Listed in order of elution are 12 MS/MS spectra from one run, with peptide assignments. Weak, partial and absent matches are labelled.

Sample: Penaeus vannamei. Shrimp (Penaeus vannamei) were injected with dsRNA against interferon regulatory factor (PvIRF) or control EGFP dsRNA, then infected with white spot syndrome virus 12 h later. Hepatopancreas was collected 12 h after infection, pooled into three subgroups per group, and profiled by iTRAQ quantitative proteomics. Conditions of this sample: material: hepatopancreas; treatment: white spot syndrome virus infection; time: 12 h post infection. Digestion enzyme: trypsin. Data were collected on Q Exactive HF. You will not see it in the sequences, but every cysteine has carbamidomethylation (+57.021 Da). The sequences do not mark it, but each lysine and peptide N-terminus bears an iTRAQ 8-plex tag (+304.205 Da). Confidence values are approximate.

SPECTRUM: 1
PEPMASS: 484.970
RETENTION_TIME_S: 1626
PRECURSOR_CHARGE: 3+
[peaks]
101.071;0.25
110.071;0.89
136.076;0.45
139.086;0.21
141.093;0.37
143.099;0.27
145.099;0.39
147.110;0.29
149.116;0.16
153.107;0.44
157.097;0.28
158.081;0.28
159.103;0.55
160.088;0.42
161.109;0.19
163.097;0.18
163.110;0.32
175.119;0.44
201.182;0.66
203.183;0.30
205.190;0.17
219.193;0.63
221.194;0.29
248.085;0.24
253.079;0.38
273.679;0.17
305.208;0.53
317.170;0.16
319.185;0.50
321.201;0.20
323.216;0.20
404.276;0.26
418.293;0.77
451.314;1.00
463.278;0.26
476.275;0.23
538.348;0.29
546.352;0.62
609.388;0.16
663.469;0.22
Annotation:
451.314: y1 +K
538.348: y2 +S
609.388: y3 +A
418.293: b1 +L
546.352: b2 +Q
101.071: imm(Q)
305.208: whole tag
ID: LQVQAASK, 0.99
Elemental formula: C50[13C]14H113N17[15N]2O18 | Calculated monoisotopic mass: 1451.8921 Da | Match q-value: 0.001

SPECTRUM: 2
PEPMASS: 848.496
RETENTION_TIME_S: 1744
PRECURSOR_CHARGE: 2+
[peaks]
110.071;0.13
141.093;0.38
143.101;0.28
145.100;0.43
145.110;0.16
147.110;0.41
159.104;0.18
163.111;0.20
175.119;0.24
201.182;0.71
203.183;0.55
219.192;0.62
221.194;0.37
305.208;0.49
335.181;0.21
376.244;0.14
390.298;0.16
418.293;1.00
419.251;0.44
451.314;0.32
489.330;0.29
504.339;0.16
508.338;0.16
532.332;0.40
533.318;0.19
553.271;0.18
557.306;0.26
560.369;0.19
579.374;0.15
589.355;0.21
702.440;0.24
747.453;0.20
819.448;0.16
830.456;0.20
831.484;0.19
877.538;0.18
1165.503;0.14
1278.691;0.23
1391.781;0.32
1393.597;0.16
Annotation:
451.314: y1 +K
508.338: y2 +G
579.374: y3 +A
877.538: y6 +GLQ
1278.691: y11
418.293: b1 +I
489.330: b2 +A
560.369: b3 +A
819.448: b6 +GSD
390.298: a1
ID: IAAGSDGLQAGK, 0.75 / other, 0.25

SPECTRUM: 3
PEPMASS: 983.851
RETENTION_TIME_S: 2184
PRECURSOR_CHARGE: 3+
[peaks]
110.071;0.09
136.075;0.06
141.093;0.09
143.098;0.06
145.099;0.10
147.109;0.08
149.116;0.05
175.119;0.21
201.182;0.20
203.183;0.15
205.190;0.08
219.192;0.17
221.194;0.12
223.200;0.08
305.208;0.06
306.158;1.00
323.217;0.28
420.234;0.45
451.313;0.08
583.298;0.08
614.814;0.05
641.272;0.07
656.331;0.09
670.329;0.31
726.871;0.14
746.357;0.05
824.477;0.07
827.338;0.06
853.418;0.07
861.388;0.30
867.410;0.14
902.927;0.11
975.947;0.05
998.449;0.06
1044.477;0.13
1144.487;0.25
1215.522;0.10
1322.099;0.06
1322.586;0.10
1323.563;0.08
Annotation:
451.313: y1 +K
824.477: y5
670.329: b9++
726.871: b10++ +L
ID: RTFEDNSGQLISTGDSLGQSTK, 0.60 / other, 0.40

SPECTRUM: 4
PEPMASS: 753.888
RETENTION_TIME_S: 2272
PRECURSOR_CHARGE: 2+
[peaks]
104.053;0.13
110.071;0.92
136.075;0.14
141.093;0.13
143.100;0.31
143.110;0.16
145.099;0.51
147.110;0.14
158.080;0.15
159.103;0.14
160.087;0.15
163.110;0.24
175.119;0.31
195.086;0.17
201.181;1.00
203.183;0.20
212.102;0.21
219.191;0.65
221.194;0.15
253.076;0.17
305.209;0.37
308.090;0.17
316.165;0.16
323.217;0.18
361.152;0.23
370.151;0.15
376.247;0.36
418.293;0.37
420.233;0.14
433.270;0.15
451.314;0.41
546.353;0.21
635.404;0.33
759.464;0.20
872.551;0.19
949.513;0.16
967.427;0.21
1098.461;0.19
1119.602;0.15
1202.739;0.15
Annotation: none
ID: unknown

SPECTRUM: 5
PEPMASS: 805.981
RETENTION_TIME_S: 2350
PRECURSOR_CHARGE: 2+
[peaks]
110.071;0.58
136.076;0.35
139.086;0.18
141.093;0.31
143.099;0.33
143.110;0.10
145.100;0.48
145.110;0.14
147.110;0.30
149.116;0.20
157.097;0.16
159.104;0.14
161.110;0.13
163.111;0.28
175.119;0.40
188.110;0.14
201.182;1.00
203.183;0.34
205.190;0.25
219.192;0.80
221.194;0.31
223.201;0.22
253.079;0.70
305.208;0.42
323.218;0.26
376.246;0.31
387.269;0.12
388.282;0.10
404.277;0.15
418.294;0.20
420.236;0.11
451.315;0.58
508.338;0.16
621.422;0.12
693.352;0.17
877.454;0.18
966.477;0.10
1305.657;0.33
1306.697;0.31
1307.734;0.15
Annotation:
451.315: y1 +K
621.422: y3 +GL
376.246: b1 +A
877.454: b6
ID: AGSIEDIGLK, 0.50 / other, 0.50

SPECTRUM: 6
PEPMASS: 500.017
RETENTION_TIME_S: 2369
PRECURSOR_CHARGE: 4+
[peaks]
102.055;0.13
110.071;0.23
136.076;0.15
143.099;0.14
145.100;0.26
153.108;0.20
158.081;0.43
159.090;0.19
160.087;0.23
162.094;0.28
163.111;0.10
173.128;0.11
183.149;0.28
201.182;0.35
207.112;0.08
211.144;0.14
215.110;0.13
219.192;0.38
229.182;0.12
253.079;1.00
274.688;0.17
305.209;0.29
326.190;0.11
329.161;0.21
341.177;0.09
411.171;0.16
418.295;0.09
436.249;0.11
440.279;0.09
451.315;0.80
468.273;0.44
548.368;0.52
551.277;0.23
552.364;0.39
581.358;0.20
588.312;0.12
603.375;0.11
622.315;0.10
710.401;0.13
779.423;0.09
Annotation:
451.315: y1 +K
552.364: y2 +T
588.312: y7++
436.249: b1 +M
551.277: b2 +D
622.315: b3 +A
102.055: imm(E)
110.071: imm(H)
305.209: whole tag
ID: MDATVN[Deamidated]ELEHTK, 0.45 / other, 0.55

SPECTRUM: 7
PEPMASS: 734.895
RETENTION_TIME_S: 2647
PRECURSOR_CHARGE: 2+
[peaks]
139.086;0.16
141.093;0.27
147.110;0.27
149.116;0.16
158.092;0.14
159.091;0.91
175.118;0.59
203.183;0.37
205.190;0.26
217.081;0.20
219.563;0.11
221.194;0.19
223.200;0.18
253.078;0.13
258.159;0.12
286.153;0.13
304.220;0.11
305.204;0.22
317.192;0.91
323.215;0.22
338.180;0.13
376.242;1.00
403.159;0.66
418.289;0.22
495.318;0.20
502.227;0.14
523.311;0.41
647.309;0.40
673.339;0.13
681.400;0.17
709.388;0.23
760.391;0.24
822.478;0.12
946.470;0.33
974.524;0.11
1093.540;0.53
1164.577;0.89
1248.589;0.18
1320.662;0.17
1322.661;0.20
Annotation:
175.118: y1 +R
317.192: y3 +AA
647.309: y7
760.391: y8 +I
946.470: y9 +W
1093.540: y10 +F
523.311: b2 +AF
709.388: b3 +W
822.478: b4 +I
158.092: y1-NH3
495.318: a2
681.400: a3
217.081: int. TD
159.091: imm(W)
ID: AFWIGGTDAAR, 0.99
Elemental formula: C60[13C]7H101N18[15N]O18 | Calculated monoisotopic mass: 1467.7777 Da | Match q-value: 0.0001 | Protein: C-type lectin-1 (E9LXE6) | Protein's organism: Penaeus vannamei

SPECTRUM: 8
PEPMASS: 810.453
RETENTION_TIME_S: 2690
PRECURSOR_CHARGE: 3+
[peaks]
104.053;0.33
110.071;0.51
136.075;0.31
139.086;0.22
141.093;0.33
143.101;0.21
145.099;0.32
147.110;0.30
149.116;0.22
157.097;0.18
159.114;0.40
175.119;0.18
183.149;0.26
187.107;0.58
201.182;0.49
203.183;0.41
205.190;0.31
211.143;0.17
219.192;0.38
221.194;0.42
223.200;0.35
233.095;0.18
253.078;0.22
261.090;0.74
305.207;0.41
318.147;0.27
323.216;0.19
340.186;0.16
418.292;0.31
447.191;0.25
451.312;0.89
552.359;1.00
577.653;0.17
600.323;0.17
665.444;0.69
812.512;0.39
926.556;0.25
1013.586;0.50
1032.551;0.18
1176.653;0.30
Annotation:
600.323: y5
1032.551: b6
110.071: imm(H)
ID: QELELDEHKVPIEEL, 0.55 / IGGGSAIGGHLQPSPVEVHRR picked at isotope +1, 0.10 / other, 0.35
The evidence is split between these peptides.

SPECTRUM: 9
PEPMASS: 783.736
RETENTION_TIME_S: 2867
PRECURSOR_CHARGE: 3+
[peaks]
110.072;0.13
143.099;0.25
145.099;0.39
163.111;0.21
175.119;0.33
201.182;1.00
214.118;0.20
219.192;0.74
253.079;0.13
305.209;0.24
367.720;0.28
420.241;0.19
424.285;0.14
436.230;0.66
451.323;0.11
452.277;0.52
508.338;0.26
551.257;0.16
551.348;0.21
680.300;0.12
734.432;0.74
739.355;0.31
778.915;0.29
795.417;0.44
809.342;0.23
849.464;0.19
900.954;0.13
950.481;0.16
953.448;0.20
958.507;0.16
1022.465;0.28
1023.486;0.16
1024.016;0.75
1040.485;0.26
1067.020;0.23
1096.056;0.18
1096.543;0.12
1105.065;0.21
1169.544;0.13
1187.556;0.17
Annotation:
451.323: y1 +K
508.338: y2 +G
734.432: y4 +PE
367.720: y4++
849.464: y5 +D
420.241: b1 +D
739.355: b4 +FGD
953.448: b6 +VN[Deamidated]
1040.485: b7 +S
1187.556: b8 +F
1022.465: b7-H2O
1169.544: b8-H2O
ID: DFGDVN[Deamidated]SFVNVDPEGK picked at isotope +1, 0.90
Elemental formula: C90[13C]14H158N24[15N]2O35 | Calculated monoisotopic mass: 2347.1793 Da

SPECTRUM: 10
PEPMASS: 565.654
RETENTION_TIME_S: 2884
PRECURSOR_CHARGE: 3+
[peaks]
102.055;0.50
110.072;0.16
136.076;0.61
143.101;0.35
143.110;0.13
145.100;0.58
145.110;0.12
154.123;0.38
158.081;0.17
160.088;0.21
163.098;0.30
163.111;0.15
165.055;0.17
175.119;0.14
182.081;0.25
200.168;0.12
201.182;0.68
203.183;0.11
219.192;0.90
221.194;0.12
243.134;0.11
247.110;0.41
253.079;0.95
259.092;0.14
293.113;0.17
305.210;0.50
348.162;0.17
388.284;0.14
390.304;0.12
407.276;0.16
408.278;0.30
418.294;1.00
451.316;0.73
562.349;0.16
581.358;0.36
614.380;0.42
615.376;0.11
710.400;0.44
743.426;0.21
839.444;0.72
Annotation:
182.081: y1 +Y
614.380: y2 +K
743.426: y3 +E
418.294: b1 +I
581.358: b2 +Y
710.400: b3 +E
839.444: b4 +E
390.304: a1
102.055: imm(E)
136.076: imm(Y)
305.210: whole tag
ID: IYEELEKY, 0.99
Elemental formula: C65[13C]14H123N15[15N]2O23 | Calculated monoisotopic mass: 1693.9388 Da | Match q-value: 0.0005 | Protein: Heat shock protein (C7M84_002199, A0A3R7MCL9) | Protein's organism: Penaeus vannamei

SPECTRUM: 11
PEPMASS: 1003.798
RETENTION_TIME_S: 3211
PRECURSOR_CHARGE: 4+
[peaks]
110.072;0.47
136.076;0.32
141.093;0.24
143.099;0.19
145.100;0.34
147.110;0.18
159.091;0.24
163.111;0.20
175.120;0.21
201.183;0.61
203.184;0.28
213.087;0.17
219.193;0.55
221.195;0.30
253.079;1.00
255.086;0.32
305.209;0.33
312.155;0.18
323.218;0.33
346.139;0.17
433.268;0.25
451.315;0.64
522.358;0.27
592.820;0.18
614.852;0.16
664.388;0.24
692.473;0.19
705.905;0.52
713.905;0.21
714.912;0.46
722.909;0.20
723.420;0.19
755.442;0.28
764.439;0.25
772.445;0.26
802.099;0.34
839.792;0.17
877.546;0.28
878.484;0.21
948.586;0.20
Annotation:
451.315: y1 +K
522.358: y2 +A
692.473: y4 +GL
877.546: y7 +GGA
948.586: y8 +A
614.852: b6++
664.388: b7++ +V
714.912: b8++ +T
764.439: b9++ +V
878.484: b11++ +P[Oxidation]D
802.099: b17+++
839.792: b18+++ +L
705.905: b8-H2O++
755.442: b9-H2O++
312.155: int. DVP
110.072: imm(H)
ID: KSTESSVTVP[Oxidation]DVPSIHDLFAEAEAGGAGLAK, 0.35 / other, 0.65

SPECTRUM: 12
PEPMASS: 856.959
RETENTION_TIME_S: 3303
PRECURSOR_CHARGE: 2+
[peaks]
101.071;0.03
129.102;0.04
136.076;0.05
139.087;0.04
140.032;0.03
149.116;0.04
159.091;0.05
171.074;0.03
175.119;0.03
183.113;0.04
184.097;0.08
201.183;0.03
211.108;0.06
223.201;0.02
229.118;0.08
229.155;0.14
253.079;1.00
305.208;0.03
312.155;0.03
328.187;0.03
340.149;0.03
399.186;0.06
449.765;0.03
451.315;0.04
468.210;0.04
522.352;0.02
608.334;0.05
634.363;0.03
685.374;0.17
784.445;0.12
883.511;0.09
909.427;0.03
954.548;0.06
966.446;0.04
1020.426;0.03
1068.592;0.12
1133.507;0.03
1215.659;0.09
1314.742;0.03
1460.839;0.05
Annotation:
451.315: y1 +K
522.352: y2 +A
634.363: b3 +SEL
136.076: imm(Y)
ID: SELCYAYAK, 0.35 / other, 0.65